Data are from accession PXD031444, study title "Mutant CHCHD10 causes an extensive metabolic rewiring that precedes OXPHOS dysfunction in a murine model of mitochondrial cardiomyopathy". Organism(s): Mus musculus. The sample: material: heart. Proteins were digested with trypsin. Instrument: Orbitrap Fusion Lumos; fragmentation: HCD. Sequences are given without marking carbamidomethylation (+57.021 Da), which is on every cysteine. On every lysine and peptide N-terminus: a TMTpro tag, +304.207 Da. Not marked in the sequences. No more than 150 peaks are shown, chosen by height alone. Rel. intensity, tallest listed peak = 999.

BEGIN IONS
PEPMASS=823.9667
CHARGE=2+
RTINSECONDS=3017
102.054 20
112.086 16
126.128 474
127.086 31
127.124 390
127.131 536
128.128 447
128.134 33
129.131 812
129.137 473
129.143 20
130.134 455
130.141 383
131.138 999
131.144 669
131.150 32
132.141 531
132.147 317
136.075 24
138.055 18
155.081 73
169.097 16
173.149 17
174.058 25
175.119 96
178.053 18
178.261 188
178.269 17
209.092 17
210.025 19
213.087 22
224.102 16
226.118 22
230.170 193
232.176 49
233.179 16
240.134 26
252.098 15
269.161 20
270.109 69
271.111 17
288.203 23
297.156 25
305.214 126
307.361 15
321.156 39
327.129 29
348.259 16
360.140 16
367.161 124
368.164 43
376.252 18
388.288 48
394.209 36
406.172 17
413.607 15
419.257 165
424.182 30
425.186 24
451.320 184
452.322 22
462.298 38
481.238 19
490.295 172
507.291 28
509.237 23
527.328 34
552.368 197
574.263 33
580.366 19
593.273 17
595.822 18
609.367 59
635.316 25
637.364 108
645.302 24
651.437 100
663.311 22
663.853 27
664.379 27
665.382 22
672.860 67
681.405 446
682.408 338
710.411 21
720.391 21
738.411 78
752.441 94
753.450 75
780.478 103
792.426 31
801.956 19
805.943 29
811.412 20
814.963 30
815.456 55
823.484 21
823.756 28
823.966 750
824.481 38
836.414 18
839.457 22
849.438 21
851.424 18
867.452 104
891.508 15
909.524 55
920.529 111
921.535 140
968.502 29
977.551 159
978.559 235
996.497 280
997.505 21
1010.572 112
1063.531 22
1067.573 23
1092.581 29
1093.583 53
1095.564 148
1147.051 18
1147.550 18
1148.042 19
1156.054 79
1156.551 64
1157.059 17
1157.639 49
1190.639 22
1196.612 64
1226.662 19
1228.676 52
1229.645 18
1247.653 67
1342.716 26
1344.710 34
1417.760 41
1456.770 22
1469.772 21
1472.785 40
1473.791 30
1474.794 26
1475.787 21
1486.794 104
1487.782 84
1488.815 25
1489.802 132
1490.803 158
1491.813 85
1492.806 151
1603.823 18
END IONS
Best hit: NAFTEEVTK, firm
PTMs: only the fixed ones | Calculated monoisotopic mass: 1645.9172 Da | Bonds covered: 8 of 8 | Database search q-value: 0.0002 | Source protein: Dehydrogenase/reductase SDR family member 7 (Dhrs7, Q9CXR1) | Location: 244-252 | Measured neutral mass: 1645.919 Da | Order not fixed by the main ion series: none
What each peak is:
ion	m/z
y1	451.320
y2	552.368
y3	651.437
y4	780.478
y5	909.524
y6	1010.572
y7	1157.639
y8	1228.676
b1	419.257
b2	490.295
b3	637.364
b4	738.411
b5	867.452
b6	996.497
b7	1095.564
b8	1196.612
y5-H2O	891.508
b5-H2O	849.438
a2	462.298
a3	609.367
a4	710.411
a5	839.457
a6	968.502
a7	1067.573
precursor-H2O^2	814.963
precursor-NH3^2	815.456
precursor^2	823.966
int TEE	360.140
imm. E	102.054
tag ion	305.214
reporter ion	126.128
reporter ion	127.124
reporter ion	127.131
reporter ion	128.128
reporter ion	128.134
reporter ion	129.131
reporter ion	129.137
reporter ion	129.143
reporter ion	130.134
reporter ion	130.141
reporter ion	131.138
reporter ion	131.144
reporter ion	131.150
reporter ion	132.141
reporter ion	132.147
y1+i	452.322
b6+i	997.505